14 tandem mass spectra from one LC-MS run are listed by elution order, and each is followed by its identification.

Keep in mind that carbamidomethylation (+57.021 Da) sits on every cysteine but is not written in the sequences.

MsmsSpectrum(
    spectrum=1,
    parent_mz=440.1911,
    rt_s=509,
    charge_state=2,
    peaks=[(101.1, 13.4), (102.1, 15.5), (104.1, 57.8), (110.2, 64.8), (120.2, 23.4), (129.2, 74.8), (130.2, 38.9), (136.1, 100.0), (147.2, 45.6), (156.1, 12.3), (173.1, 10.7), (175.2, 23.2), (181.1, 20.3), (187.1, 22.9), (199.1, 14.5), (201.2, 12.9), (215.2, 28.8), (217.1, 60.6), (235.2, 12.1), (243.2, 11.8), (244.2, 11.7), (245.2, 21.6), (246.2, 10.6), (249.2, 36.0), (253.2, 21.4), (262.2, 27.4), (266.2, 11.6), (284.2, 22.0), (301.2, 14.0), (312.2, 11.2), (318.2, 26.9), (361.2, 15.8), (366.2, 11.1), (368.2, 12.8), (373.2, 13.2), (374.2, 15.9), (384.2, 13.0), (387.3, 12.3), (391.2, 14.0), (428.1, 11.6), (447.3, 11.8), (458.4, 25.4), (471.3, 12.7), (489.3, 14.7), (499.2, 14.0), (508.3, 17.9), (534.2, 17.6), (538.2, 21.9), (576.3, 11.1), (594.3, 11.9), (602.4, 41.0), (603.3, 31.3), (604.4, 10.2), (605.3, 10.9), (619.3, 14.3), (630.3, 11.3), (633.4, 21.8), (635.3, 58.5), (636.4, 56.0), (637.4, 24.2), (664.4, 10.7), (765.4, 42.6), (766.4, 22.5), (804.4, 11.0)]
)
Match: DEPFEDK
Estimated probability: 0.99
Share of listed intensity explained: 27%
Neutral mass: 878.368 Da
What each peak is: 120.2 is immonium F; 129.2 is y1-H2O; 147.2 is y1; 217.1 is a2; 245.2 is b2; 262.2 is y2; 318.2 is y5 2+; 373.2 is y3-H2O; 391.2 is y3; 471.3 is b4-H2O; 489.3 is b4; 538.2 is y4; 635.3 is y5

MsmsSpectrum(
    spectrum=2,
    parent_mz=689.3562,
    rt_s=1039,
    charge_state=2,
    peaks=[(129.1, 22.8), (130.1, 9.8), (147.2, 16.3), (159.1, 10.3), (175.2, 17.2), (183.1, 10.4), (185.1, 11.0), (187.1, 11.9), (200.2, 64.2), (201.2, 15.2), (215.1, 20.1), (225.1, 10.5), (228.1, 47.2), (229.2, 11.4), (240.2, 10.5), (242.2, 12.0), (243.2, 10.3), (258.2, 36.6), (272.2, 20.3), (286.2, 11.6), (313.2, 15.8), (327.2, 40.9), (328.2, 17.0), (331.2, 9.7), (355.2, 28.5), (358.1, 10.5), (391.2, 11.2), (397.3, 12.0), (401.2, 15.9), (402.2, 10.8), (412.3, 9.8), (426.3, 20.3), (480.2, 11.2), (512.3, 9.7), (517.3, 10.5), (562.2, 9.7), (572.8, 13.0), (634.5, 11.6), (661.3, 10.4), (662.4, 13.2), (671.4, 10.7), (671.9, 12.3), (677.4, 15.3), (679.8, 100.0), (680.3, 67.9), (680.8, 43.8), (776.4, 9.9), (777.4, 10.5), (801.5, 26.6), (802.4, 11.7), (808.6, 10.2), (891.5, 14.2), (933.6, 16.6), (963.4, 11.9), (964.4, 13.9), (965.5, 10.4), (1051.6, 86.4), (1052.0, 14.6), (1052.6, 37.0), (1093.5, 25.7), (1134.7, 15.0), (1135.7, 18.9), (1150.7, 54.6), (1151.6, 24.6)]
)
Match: NLVSYNPSQVEK
Estimated probability: 0.90
Share of listed intensity explained: 40%
Neutral mass: 1376.698 Da
What each peak is: 129.1 is y1-H2O; 147.2 is y1; 200.2 is a2; 228.1 is b2; 258.2 is y2-H2O; 327.2 is b3; 397.3 is b4-NH3; 680.3 is parent-H2O 2+; 801.5 is y7; 802.4 is y7 13C; 964.4 is y8; 965.5 is y8 13C; 1051.6 is y9; 1150.7 is y10; 1151.6 is y10 13C

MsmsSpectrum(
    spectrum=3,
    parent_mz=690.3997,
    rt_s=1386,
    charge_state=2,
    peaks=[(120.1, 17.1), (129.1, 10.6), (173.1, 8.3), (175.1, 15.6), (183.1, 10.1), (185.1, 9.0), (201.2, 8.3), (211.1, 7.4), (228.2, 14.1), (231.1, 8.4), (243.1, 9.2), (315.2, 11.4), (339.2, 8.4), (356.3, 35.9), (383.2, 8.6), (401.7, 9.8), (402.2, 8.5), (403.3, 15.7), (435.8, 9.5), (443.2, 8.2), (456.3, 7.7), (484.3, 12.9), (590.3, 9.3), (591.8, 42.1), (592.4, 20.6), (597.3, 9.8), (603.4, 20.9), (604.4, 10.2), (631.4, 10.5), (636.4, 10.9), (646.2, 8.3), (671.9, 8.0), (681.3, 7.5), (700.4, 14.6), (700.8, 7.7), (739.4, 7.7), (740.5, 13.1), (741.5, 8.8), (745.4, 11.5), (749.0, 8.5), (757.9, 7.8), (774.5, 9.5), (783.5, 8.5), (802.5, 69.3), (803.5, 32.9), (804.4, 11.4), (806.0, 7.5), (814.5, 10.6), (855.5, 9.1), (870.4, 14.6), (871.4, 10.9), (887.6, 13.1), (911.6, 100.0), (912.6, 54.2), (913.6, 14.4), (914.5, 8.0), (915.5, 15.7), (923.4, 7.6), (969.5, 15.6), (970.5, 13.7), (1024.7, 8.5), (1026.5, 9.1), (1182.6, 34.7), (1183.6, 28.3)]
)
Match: LNQLPPNITIEK
Estimated probability: 0.90
Share of listed intensity explained: 31%
Neutral mass: 1378.785 Da
What each peak is: 129.1 is y1-H2O; 211.1 is b2-NH3; 228.2 is b2; 339.2 is b3-NH3; 356.3 is b3; 456.3 is y8 2+; 603.4 is y5; 604.4 is y5 13C; 681.3 is parent-H2O 2+; 700.4 is y6-NH3; 814.5 is y7; 911.6 is y8; 912.6 is y8 13C; 1024.7 is y9

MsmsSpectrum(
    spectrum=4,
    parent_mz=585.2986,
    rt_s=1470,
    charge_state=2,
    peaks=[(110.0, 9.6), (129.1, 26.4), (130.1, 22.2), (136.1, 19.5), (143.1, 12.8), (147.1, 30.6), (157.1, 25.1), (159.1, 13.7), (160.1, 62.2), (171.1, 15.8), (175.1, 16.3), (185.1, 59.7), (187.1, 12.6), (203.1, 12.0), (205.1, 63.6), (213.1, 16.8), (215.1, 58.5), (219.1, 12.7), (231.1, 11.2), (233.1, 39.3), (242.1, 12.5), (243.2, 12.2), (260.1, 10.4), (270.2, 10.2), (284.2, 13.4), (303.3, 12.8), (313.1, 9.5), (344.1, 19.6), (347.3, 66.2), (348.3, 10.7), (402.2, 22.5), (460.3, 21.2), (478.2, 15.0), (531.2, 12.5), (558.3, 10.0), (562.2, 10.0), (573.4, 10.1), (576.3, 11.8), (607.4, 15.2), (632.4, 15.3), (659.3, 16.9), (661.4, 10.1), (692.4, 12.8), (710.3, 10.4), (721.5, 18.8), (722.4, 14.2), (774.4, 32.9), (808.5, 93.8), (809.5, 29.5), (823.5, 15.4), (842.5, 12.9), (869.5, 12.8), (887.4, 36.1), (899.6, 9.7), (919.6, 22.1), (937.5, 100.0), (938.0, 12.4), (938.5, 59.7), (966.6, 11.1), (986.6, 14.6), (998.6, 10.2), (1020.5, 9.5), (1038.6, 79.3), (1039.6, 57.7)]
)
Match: MTESNFISIK
Estimated probability: 0.99
Share of listed intensity explained: 49%
Neutral mass: 1168.583 Da
What each peak is: 129.1 is y1-H2O; 147.1 is y1; 205.1 is a2; 215.1 is b2-H2O; 233.1 is b2; 260.1 is y2; 344.1 is b3-H2O; 347.3 is y3; 460.3 is y4; 576.3 is parent-H2O 2+; 607.4 is y5; 692.4 is b6-H2O; 710.3 is b6; 721.5 is y6; 808.5 is y7; 809.5 is y7 13C; 937.5 is y8; 1038.6 is y9; 1039.6 is y9 13C

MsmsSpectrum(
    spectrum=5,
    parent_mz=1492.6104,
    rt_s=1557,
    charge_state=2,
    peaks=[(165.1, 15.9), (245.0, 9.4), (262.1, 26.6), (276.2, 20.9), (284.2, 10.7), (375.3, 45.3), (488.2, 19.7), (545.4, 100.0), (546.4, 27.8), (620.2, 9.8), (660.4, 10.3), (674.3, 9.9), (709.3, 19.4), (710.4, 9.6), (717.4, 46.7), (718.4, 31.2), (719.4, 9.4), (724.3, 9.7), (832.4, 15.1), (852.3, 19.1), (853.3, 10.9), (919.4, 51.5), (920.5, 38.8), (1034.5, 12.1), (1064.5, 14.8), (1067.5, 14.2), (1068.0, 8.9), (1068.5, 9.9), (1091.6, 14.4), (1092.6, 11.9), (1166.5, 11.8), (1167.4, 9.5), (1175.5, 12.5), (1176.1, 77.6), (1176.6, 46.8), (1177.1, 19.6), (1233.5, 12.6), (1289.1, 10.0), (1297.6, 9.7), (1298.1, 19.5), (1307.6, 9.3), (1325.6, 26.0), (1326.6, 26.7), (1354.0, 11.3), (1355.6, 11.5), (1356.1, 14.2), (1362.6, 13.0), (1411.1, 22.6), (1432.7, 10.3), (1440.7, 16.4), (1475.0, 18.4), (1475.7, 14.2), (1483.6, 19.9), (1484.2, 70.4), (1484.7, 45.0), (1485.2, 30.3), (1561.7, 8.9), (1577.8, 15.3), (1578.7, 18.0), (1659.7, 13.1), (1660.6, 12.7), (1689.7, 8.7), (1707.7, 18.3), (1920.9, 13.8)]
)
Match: FQDEDGCPDTIEHDSFGDSDGDGIIDK
Estimated probability: 0.99
Share of listed intensity explained: 52%
Neutral mass: 2983.206 Da
What each peak is: 262.1 is y2; 276.2 is b2; 375.3 is y3; 488.2 is y4; 545.4 is y5; 546.4 is y5 13C; 660.4 is y6; 674.3 is b6-H2O; 717.4 is y7; 832.4 is y8; 852.3 is b7; 853.3 is b7 13C; 919.4 is y9; 920.5 is y9 13C; 1034.5 is y10; 1064.5 is b9; 1091.6 is y11; 1092.6 is y11 13C; 1166.5 is y22-H2O 2+; 1175.5 is y22 2+; 1297.6 is y24 2+; 1307.6 is y13-H2O; 1325.6 is y13; 1326.6 is y13 13C; 1440.7 is y14; 1483.6 is parent-H2O 2+; 1577.8 is y15; 1578.7 is y15 13C; 1659.7 is b14; 1660.6 is b14 13C; 1689.7 is y16-NH3; 1920.9 is y18

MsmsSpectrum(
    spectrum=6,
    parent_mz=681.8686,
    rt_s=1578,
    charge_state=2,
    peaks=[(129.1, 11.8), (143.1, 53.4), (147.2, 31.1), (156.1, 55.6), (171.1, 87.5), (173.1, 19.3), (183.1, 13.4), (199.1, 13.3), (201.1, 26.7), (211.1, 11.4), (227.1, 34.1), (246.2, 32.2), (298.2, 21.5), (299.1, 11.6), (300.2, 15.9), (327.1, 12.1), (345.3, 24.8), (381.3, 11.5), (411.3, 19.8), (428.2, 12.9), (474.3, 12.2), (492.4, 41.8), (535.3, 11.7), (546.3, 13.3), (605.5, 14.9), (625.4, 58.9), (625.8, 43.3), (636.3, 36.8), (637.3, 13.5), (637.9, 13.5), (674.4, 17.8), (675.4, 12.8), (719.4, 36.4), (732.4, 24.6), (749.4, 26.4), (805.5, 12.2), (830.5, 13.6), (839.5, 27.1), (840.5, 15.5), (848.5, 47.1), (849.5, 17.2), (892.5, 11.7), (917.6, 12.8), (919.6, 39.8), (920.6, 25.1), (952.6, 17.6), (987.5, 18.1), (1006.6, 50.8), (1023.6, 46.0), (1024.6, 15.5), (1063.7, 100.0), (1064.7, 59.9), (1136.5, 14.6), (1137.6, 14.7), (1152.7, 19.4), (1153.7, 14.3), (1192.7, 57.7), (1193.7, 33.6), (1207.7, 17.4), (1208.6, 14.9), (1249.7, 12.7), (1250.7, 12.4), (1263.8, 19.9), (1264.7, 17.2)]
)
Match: VAEGSAENIFVVK
Estimated probability: 0.99
Share of listed intensity explained: 50%
Neutral mass: 1361.723 Da
What each peak is: 129.1 is y1-H2O; 143.1 is a2; 147.2 is y1; 171.1 is b2; 246.2 is y2; 300.2 is b3; 345.3 is y3; 474.3 is y4-H2O; 492.4 is y4; 605.5 is y5; 719.4 is y6; 830.5 is y7-H2O; 848.5 is y7; 849.5 is y7 13C; 919.6 is y8; 920.6 is y8 13C; 1006.6 is y9; 1063.7 is y10; 1064.7 is y10 13C; 1192.7 is y11; 1193.7 is y11 13C; 1263.8 is y12; 1264.7 is y12 13C

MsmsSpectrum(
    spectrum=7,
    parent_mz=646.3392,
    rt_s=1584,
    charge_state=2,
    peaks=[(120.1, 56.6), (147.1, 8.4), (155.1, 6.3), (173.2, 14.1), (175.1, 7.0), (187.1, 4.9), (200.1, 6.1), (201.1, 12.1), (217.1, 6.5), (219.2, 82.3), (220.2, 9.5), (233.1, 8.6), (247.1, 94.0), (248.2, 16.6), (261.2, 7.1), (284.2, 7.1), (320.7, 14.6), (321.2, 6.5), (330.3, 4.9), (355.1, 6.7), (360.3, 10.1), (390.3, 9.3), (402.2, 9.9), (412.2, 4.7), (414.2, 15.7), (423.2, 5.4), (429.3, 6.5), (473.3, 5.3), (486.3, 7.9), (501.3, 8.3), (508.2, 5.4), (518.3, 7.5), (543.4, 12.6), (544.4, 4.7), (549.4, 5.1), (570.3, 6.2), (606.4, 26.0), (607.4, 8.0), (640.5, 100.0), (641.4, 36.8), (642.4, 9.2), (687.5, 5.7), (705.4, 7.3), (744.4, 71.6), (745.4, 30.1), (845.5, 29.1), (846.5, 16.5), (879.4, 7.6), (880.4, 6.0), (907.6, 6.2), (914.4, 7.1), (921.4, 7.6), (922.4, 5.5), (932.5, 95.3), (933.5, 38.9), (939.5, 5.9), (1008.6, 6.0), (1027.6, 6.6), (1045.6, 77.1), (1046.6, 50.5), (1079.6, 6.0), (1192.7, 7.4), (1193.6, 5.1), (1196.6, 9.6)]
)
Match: VFLSTPEQGWK
Estimated probability: 0.99
Share of listed intensity explained: 62%
Neutral mass: 1290.664 Da
What each peak is: 120.1 is immonium F; 147.1 is y1; 219.2 is a2; 247.1 is b2; 360.3 is b3; 390.3 is y3; 414.2 is y7-H2O 2+; 423.2 is y7 2+; 429.3 is b4-H2O; 501.3 is y4-NH3; 518.3 is y4; 744.4 is y6; 745.4 is y6 13C; 845.5 is y7; 846.5 is y7 13C; 914.4 is y8-H2O; 932.5 is y8; 933.5 is y8 13C; 1027.6 is y9-H2O; 1045.6 is y9; 1046.6 is y9 13C; 1192.7 is y10; 1193.6 is y10 13C

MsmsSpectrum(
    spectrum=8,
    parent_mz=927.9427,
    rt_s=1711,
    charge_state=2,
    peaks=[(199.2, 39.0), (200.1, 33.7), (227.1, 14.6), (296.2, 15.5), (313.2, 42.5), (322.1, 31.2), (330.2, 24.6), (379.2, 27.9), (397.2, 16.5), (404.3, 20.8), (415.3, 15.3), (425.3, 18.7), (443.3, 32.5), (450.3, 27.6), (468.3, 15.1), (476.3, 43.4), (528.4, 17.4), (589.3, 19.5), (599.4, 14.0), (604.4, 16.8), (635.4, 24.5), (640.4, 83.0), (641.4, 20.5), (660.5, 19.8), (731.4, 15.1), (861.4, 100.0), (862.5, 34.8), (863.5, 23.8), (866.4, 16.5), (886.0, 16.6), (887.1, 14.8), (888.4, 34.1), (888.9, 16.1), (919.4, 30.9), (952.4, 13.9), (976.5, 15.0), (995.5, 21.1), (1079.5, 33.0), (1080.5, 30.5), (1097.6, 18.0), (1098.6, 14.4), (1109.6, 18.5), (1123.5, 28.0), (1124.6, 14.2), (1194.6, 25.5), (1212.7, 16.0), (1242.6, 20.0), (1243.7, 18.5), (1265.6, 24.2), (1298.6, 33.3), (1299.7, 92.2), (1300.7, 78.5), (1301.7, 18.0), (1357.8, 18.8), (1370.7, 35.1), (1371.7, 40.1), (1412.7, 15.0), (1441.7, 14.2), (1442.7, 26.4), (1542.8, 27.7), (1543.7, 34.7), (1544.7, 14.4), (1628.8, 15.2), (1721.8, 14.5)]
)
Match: QAITAAGYGCMAAIDVDK
Estimated probability: 0.99
Share of listed intensity explained: 31%
Neutral mass: 1853.871 Da
What each peak is: 296.2 is b3-NH3; 313.2 is b3; 397.2 is b4-NH3; 468.3 is b5-NH3; 476.3 is y4; 528.4 is a6; 589.3 is y5; 660.5 is y6; 731.4 is y7; 976.5 is b10-NH3; 1079.5 is y10; 1242.6 is y11; 1243.7 is y11 13C; 1299.7 is y12; 1300.7 is y12 13C; 1370.7 is y13; 1441.7 is y14; 1542.8 is y15

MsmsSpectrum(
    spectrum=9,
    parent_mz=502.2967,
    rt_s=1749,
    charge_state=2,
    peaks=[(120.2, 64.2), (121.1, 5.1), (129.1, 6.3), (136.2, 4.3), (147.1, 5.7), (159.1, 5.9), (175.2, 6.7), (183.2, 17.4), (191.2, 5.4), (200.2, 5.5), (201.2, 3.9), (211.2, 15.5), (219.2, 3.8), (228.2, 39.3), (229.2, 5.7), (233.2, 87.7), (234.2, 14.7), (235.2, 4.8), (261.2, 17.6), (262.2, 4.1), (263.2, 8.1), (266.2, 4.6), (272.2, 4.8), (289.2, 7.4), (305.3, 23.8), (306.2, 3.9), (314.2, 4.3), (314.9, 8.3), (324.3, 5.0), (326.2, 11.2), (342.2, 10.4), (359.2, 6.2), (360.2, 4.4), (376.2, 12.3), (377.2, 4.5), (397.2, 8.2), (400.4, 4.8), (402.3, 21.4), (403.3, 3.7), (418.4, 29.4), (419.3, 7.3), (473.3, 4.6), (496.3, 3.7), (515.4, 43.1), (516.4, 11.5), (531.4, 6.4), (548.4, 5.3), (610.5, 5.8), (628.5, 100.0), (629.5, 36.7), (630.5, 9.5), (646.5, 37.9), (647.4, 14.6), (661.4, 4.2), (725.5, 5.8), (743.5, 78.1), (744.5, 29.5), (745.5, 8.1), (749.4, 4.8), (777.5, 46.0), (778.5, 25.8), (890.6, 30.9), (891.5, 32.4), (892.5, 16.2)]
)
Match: LFDPIIGTK
Estimated probability: 0.99
Share of listed intensity explained: 53%
Neutral mass: 1002.579 Da
What each peak is: 120.2 is immonium F; 129.1 is y1-H2O; 147.1 is y1; 233.2 is a2; 261.2 is b2; 266.2 is y5 2+; 305.3 is y3; 314.9 is y6 2+; 376.2 is b3; 377.2 is b3 13C; 400.4 is y4-H2O; 418.4 is y4; 419.3 is y4 13C; 473.3 is b4; 531.4 is y5; 610.5 is y6-H2O; 628.5 is y6; 629.5 is y6 13C; 725.5 is y7-H2O; 743.5 is y7; 744.5 is y7 13C; 890.6 is y8

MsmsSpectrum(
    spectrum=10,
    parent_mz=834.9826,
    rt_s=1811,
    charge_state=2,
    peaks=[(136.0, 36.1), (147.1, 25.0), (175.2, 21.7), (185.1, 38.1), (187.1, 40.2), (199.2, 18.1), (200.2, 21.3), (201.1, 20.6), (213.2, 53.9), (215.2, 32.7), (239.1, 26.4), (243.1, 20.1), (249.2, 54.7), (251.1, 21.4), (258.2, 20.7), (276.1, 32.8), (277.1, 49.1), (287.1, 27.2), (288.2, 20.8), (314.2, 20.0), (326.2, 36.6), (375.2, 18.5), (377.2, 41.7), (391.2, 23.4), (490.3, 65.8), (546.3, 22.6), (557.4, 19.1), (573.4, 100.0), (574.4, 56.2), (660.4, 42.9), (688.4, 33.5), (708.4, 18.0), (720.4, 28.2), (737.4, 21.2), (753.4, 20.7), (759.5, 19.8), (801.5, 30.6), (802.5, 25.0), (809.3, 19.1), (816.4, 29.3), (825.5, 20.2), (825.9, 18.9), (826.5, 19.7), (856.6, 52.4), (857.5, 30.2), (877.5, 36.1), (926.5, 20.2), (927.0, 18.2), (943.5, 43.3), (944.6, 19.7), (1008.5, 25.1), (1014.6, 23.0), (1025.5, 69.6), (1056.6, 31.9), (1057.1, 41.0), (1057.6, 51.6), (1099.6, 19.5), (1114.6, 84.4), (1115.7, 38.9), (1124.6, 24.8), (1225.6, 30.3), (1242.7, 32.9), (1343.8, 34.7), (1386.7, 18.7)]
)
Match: IVLTQGNSPVGIITEK
Estimated probability: 0.99
Share of listed intensity explained: 40%
Neutral mass: 1667.951 Da
What each peak is: 147.1 is y1; 185.1 is a2; 213.2 is b2; 258.2 is y2-H2O; 276.1 is y2; 326.2 is b3; 377.2 is y3; 490.3 is y4; 660.4 is y6; 708.4 is b7-H2O; 759.5 is y7; 825.9 is parent-H2O 2+; 856.6 is y8; 857.5 is y8 13C; 926.5 is y9-NH3; 943.5 is y9; 944.6 is y9 13C; 1057.6 is y10; 1114.6 is y11; 1115.7 is y11 13C; 1242.7 is y12; 1343.8 is y13

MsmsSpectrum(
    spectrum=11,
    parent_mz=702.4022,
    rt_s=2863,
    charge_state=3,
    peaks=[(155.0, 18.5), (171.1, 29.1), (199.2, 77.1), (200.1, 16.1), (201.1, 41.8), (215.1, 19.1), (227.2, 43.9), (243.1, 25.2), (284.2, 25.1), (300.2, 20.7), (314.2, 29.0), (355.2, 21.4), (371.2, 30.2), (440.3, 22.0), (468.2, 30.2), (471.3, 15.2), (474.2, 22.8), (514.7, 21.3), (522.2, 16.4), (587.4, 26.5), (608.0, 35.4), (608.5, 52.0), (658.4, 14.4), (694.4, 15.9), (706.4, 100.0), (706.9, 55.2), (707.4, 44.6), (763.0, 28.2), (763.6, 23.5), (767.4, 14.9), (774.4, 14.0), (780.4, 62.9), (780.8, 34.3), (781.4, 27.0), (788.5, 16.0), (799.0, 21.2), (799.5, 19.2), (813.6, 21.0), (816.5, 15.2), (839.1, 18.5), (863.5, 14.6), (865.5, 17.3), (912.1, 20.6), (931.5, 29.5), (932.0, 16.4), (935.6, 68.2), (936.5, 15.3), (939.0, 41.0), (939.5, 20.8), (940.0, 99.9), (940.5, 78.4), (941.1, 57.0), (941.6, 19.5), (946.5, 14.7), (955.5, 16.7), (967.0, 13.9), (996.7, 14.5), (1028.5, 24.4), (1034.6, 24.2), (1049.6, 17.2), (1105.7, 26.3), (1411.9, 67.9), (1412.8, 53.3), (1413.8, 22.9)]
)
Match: LLGPEALPDEEKLILEVAR
Estimated probability: 0.99
Share of listed intensity explained: 33%
Neutral mass: 2104.185 Da
What each peak is: 199.2 is a2; 227.2 is b2; 284.2 is b3; 471.3 is y8 2+ or y12 3+; 474.2 is y4; 587.4 is y5; 608.0 is y16 3+; 694.4 is b7; 706.4 is y12 2+; 763.0 is y13 2+; 813.6 is y7; 816.5 is b15 2+; 940.0 is y17 2+; 996.7 is y18 2+; 1411.9 is y12; 1412.8 is y12 13C

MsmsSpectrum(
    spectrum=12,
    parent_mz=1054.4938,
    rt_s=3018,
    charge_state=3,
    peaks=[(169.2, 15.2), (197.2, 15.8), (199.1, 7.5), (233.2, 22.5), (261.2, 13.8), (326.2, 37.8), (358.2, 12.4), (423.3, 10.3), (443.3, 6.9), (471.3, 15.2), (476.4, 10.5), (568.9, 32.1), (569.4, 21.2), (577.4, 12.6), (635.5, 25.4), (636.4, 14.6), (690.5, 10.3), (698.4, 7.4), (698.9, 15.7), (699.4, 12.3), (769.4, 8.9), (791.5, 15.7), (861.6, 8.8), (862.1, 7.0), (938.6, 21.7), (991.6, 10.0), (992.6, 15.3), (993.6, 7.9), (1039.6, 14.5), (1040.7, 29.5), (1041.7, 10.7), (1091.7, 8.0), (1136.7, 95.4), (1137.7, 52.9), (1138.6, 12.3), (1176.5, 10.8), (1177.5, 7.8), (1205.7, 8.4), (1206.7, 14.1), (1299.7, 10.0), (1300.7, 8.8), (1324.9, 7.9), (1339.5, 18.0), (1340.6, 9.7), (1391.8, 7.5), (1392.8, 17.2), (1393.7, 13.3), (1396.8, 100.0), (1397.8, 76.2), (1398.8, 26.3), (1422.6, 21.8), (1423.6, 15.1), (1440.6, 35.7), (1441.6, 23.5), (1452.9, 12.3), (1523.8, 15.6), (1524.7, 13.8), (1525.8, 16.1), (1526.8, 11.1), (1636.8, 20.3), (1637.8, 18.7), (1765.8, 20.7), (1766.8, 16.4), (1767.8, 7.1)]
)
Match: DEGPFGDHTGYYTPVEPYPTFTLTGIMR
Estimated probability: 0.99
Share of listed intensity explained: 62%
Neutral mass: 3160.460 Da
What each peak is: 476.4 is y4; 568.9 is y10 2+; 577.4 is y5; 690.5 is y6; 698.9 is y12 2+; 769.4 is b14 2+; 791.5 is y7; 861.6 is y15 2+; 938.6 is y8; 1039.6 is y9; 1136.7 is y10; 1137.7 is y10 13C; 1176.5 is b11; 1177.5 is b11 13C; 1299.7 is y11; 1300.7 is y11 13C; 1339.5 is b12; 1340.6 is b12 13C; 1396.8 is y12; 1397.8 is y12 13C; 1422.6 is b13-H2O; 1423.6 is b13-H2O 13C; 1440.6 is b13; 1441.6 is b13 13C; 1523.8 is y27 2+; 1525.8 is y13; 1526.8 is y13 13C; 1636.8 is b15; 1637.8 is b15 13C; 1765.8 is b16; 1766.8 is b16 13C

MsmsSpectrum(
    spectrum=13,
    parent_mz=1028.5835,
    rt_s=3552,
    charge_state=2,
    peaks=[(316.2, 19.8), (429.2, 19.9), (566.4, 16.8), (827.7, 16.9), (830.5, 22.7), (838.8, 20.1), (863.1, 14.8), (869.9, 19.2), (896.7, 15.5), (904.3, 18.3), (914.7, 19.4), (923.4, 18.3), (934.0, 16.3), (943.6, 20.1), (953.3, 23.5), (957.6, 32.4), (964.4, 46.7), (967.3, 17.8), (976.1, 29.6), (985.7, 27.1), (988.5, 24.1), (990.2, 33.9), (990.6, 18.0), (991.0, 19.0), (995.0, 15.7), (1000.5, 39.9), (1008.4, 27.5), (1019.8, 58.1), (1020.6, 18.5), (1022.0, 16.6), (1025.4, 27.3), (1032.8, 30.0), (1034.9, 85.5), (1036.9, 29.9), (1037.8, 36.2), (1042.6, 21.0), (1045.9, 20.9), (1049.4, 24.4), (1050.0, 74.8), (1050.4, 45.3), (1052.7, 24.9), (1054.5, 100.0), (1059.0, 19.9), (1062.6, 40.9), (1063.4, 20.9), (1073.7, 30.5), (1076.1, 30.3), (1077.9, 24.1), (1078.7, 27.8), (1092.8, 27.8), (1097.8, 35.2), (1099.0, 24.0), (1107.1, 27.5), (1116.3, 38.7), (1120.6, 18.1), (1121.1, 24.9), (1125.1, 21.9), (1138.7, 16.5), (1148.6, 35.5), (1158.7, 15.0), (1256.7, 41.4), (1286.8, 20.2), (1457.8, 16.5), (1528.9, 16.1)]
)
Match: LSEVVNQTEIIGSLEALIK
Estimated probability: 0.90
Share of listed intensity explained: 11%
Neutral mass: 2055.152 Da
What each peak is: 429.2 is b4; 830.5 is y8; 943.6 is y9; 1000.5 is b9; 1019.8 is parent-H2O 2+; 1286.8 is y12; 1528.9 is y14

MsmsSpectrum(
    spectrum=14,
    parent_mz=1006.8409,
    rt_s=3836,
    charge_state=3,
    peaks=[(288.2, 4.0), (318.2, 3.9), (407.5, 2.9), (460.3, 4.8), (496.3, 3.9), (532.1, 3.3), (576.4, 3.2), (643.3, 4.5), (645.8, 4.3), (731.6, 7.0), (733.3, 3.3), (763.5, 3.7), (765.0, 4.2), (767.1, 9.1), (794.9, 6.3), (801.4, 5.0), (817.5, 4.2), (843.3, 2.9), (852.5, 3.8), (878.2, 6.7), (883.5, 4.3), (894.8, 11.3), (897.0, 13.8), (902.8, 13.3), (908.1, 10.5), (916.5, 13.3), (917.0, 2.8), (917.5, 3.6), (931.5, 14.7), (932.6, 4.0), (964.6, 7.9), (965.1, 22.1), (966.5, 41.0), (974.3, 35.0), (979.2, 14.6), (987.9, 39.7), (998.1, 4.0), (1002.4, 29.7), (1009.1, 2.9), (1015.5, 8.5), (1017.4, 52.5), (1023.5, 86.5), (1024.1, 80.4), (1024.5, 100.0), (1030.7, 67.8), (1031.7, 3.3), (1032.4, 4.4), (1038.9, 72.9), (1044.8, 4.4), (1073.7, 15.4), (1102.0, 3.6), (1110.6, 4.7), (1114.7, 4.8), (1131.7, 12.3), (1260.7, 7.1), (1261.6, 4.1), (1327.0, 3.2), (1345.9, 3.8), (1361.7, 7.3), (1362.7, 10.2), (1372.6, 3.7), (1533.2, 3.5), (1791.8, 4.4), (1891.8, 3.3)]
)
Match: LTDDSDVGLVLVSDDITESINDELTALR
Estimated probability: 0.90
Share of listed intensity explained: 19%
Neutral mass: 3017.501 Da
What each peak is: 288.2 is y2; 460.3 is y4; 532.1 is b5; 817.5 is y7; 916.5 is b9; 931.5 is y8; 932.6 is y8 13C; 979.2 is b19-H2O 2+; 987.9 is b19 2+; 1002.4 is y18 2+; 1015.5 is b10; 1110.6 is b11-H2O; 1114.7 is y10-NH3; 1131.7 is y10; 1260.7 is y11; 1261.6 is y11 13C; 1361.7 is y12; 1791.8 is y16

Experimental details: The analysed material came from Nitrosopumilus maritimus SCM1. Sample details: strain: SCM1; material: whole cells; medium: trace metal clean medium with 1 mM ammonia. Digested with trypsin. Data acquired on Orbitrap Fusion. Fragments were measured at unit resolution, so match them within 0.5 m/z.